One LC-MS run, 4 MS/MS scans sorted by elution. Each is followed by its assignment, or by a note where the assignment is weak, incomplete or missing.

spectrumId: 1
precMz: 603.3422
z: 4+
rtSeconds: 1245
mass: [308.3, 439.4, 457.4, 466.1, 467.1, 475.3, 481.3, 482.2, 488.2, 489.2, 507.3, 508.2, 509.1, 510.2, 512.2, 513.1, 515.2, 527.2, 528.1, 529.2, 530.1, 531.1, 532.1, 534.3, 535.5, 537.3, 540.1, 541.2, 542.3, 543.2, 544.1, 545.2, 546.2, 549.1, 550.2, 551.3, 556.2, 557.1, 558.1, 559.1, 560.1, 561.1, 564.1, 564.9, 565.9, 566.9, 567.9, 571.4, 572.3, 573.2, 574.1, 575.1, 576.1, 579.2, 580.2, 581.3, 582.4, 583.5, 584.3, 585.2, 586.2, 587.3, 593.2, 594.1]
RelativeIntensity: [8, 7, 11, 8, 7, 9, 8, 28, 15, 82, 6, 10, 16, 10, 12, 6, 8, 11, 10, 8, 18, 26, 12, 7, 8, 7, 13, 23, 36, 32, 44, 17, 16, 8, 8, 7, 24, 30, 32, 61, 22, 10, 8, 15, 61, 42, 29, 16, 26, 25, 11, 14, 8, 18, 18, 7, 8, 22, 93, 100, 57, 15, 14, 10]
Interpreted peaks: none
Sequence: no reliable match
Measured neutral mass: 2409.340 Da

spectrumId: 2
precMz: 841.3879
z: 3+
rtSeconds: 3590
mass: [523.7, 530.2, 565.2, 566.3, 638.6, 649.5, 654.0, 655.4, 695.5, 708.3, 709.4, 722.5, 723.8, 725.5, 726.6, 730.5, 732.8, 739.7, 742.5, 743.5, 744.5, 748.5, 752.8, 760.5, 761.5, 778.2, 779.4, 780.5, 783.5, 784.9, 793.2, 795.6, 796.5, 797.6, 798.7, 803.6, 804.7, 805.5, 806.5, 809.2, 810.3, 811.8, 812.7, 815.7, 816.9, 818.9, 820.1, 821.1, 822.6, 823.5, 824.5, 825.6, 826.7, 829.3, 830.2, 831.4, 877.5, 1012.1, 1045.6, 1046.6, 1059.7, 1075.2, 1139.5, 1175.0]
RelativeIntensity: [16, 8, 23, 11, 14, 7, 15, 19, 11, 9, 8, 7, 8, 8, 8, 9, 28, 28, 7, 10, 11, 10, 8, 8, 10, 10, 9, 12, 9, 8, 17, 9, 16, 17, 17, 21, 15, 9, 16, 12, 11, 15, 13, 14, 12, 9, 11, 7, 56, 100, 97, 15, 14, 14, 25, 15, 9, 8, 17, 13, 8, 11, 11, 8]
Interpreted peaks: none
Sequence: none found
Measured neutral mass: 2521.142 Da

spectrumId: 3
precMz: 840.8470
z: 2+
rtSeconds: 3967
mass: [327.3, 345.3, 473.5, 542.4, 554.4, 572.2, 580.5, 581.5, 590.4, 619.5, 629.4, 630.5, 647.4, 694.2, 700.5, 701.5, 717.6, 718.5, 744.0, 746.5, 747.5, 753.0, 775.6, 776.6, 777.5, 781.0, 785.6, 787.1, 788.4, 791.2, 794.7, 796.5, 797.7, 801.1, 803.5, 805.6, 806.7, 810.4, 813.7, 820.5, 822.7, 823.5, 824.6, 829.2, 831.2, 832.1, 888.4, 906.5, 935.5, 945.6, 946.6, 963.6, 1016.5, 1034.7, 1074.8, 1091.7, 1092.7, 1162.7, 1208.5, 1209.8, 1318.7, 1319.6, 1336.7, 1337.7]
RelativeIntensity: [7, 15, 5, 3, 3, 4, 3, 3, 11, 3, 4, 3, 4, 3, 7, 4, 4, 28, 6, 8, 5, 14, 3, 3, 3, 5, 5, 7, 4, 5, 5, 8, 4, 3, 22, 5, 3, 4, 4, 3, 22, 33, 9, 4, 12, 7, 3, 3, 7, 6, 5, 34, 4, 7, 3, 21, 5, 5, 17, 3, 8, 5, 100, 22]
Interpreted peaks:
  345.3 y4
  473.5 y5
  746.5 y7
  906.5 y8
  963.6 y9
  1034.7 y10
  1091.7 y11
  1162.7 y12
  590.4 b5
  647.4 b6
  718.5 b7
  775.6 b8
  935.5 b9
  1208.5 b11
  1336.7 b12
  327.3 y4-18
  888.4 y8-18
  945.6 y9-18
  1016.5 y10-18
  572.2 b5-18
  629.4 b6-18
  700.5 b7-18
  1318.7 b12-18
  619.5 a6
  1092.7 y11 iso1
  1337.7 b12 iso1
Sequence: EQC(+57.02)TAGAGC(+57.02)C(+57.02)LQPATG
Estimated confidence: 99%
Competing matches: n/a
Measured neutral mass: 1679.679 Da
Cleavage: one end was not made by the enzyme

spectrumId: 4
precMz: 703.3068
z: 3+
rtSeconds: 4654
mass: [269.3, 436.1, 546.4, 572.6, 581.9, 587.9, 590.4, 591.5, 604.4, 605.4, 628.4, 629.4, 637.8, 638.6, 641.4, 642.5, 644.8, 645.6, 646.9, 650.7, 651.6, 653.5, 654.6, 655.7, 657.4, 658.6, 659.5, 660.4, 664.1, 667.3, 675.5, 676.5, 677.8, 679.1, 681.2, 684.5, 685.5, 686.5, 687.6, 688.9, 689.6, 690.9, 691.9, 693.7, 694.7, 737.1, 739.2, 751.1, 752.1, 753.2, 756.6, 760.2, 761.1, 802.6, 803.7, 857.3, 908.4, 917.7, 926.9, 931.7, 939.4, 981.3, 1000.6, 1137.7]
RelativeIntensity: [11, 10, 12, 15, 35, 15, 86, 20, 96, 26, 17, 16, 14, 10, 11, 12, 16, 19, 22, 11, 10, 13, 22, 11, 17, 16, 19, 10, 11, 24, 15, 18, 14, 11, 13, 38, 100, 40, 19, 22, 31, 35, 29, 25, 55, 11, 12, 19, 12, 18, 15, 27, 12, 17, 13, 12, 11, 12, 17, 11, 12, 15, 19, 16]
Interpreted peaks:
  590.4 y5
  689.6 y6
  802.6 y7
  546.4 y9^2
  760.2 b12^2
  917.7 y8 or y15-18^2
  591.5 y5 iso1
Sequence: QQC(+57.02)KDIDEC(+71.04)DIVPDAC(+57.02)K
Estimated confidence: 40%
Competing matches: n/a
Measured neutral mass: 2106.899 Da

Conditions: Source species: Homo sapiens. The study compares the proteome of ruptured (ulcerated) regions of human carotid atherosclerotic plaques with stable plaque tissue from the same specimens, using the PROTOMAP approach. Sample conditions: material: carotid atherosclerotic plaque tissue; clinical group: carotid atherosclerosis; method: SDS-PAGE in-gel tryptic digest, label-free LC-MS/MS; fraction: gel band 19. Digestion protease: trypsin. Fragmentation = CID. Expect fragment mass errors of up to 0.5 m/z.